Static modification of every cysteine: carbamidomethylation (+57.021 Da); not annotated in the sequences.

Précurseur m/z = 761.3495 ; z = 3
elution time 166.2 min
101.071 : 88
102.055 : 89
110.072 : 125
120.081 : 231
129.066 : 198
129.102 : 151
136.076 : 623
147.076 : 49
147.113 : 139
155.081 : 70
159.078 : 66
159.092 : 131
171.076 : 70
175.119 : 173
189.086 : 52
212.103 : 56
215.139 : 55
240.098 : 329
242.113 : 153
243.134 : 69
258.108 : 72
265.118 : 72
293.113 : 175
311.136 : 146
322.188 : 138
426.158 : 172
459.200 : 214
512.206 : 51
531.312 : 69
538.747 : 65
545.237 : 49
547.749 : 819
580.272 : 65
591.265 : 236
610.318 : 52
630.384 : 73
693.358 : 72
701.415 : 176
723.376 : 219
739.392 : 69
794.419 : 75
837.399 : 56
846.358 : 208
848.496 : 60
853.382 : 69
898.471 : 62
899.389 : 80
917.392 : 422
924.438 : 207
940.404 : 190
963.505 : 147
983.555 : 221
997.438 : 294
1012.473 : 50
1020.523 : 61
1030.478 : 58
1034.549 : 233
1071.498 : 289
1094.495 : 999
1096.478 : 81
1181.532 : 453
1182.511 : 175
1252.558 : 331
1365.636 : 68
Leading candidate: TSAGAEGSGQALASPGSCLEEFR
Estimated probability: 0.90
Also possible: none
Mass error: -0.6 ppm
Share of listed intensity explained: 57%
Observed mass: 2281.027 Da
Order not fixed by the main ion series: T1-S2, A3-Q10, G16-S17
Fragment assignments: 101.071 imm(Q), 102.055 imm(E), 120.081 imm(F), 129.066 internal AG, 155.081 internal PG, 159.078 internal SA, 171.076 b2-H2O, 175.119 y1, 189.086 b2, 215.139 internal LE-CO, 240.098 internal GAE-H2O, 242.113 b3-H2O, 243.134 internal LE, 258.108 internal GAE, 322.188 y2, 538.747 y9-H2O++, 547.749 y9++, 580.272 y4, 591.265 y10++, 693.358 y5, 846.358 b10, 853.382 y6, 899.389 b11-H2O, 917.392 b11, 997.438 y8, 1012.473 b12-H2O, 1030.478 b12, 1094.495 y9, 1181.532 y10, 1252.558 y11, 1365.636 y12

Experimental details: Material from Homo sapiens was analysed. Sample conditions: fraction: 10. Note that fragmentation was by HCD.